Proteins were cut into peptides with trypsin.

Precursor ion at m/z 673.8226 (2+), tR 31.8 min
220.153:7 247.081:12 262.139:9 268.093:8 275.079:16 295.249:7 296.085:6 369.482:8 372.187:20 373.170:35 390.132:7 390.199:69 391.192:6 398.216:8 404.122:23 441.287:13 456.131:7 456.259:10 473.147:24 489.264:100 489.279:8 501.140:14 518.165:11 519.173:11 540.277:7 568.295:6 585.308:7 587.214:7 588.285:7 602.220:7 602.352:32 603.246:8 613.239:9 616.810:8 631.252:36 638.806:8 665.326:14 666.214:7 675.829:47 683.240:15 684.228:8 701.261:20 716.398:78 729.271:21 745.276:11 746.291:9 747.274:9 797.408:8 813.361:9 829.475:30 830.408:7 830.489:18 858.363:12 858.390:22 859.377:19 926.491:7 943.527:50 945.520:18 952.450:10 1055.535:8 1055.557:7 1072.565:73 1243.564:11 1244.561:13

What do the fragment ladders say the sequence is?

From precursor m/z 673.8226 and charge 2+, the neutral mass comes to 1345.631 Da.

In the y series, reading runs from the C-terminus and begins at water plus a proton (19.018):
y2 262.139: +243.121 = possibly D + K, or R + S
y3 390.199: +128.060 = Q
y4 489.264: +99.065 = V
y5 602.352: +113.088 = L/I
y6 716.398: +114.046 = N
y7 829.475: +113.077 = L/I
y8 943.527: +114.052 = N
y9 1072.565: +129.038 = E
How far from the last y ion to MH+? 274.07 = possibly C(+57.02) + N

Here is the b series, read from the N-terminus and starting from a proton (1.007):
b2 275.079: +274.072 = possibly C(+57.02) + N
b3 404.122: +129.043 = E
b4 518.165: +114.043 = N
b5 631.252: +113.087 = L/I
b7 858.390: +227.138 = possibly A + R, or L/I + N, or Q + V

These singly charged ions give only part of the sequence: {274.072}ENLNLVQ{243.121}. I and L are not distinguished.

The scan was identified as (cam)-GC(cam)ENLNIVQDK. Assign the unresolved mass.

274.072 = (cam)-GC(cam) (calculated 274.074)
243.121 = DK (calculated 243.122)
Calculated mass 1345.630 Da; observed 1345.631 Da.

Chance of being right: 0.85
Fragment ions:
m/z 262.139: y2
m/z 275.079: b2
m/z 372.187: y3-H2O
m/z 373.170: y3-NH3
m/z 390.199: y3
m/z 404.122: b3
m/z 489.264: y4
m/z 501.140: b4-NH3
m/z 518.165: b4
m/z 602.352: y5
m/z 613.239: b5-H2O
m/z 616.810: y10(2+)
m/z 631.252: b5
m/z 716.398: y6
m/z 829.475: y7
m/z 858.390: b7
m/z 926.491: y8-NH3
m/z 943.527: y8
m/z 1055.535: y9-NH3
m/z 1072.565: y9